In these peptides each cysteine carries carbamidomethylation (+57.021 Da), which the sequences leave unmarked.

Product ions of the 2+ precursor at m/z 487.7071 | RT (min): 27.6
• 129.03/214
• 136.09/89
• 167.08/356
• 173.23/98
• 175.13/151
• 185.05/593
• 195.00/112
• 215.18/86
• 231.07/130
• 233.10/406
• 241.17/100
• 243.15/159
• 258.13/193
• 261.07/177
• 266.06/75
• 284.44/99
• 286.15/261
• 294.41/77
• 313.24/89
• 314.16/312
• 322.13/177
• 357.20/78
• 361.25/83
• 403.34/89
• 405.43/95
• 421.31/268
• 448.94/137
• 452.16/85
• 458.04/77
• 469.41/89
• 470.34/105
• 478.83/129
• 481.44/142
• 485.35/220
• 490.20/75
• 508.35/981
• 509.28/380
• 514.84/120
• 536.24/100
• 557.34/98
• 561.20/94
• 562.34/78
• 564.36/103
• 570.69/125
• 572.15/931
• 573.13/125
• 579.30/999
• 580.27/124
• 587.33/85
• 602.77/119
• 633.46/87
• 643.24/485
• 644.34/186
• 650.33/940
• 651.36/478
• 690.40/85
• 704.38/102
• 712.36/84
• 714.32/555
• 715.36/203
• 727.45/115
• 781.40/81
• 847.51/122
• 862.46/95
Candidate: EMAASYM[Oxidation]R
Estimated confidence: secure
Modified residues: oxidation on M7 | Formula: C39H63N11O14S2 | Intensity explained: 30% | Bonds covered: 6 of 7 | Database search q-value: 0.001 | Order not fixed by the main ion series: E1-M2
Fragment matches:
y1	175.13
y2	322.13
y4	572.15
y5	643.24
y6	714.32
b2	261.07
b5	490.20
b2-H2O	243.15
b3-H2O	314.16
a2	233.10
precursor-H2O^2+	478.83
immonium Y	136.09
y4 isotope	573.13
y5 isotope	644.34
y6 isotope	715.36

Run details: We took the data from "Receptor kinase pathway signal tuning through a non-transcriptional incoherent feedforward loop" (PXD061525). Taxonomy: Arabidopsis thaliana. Sample details: treatment: CLE45 peptide; material: roots; dose: 20 nM; time: 3 h treatment; extract: anti-GFP immunoprecipitate, gel lane 15-250 kDa. Proteins were cut into peptides with trypsin. Run on Orbitrap Fusion. Fragment tolerance: 0.5 m/z.